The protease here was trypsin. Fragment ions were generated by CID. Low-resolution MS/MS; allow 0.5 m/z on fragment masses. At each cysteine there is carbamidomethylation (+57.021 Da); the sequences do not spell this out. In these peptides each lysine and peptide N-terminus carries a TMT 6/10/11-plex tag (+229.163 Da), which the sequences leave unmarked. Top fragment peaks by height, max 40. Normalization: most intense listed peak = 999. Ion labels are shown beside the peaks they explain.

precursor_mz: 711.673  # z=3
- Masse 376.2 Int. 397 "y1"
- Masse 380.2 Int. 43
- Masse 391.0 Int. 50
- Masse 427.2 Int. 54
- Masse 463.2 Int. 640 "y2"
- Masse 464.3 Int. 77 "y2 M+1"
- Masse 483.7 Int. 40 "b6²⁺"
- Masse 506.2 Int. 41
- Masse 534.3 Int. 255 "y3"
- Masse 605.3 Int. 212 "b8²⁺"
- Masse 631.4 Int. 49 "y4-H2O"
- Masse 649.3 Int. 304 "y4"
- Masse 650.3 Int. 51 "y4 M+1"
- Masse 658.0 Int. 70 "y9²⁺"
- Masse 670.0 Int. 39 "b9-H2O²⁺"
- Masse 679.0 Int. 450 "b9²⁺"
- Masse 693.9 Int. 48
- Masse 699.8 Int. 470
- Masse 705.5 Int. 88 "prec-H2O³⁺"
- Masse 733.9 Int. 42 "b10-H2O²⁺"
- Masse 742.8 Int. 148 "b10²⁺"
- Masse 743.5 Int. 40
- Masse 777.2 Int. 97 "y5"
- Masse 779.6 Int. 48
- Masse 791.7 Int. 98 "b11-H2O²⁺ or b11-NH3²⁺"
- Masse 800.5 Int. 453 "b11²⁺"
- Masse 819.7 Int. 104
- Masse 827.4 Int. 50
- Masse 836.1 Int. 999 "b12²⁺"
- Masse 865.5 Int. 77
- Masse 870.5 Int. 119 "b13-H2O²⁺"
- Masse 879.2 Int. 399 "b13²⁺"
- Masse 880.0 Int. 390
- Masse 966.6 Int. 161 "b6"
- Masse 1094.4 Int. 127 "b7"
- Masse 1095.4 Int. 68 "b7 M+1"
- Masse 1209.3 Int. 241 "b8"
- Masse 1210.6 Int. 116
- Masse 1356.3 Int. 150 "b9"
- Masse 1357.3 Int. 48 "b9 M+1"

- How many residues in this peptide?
  Residue count: 14.

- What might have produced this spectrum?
  TEEDDFQDFQDASK, 0.99

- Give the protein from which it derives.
  Synergin gamma (Synrg, Q5SV85, Mus musculus), residues 451 to 464.

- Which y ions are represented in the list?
  y1, y2, y3, y4, y5 and y9.

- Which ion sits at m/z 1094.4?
  m/z 1094.4 = b7; the first 7 residues (TEEDDFQ), charge 1+.

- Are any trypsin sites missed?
  None were missed.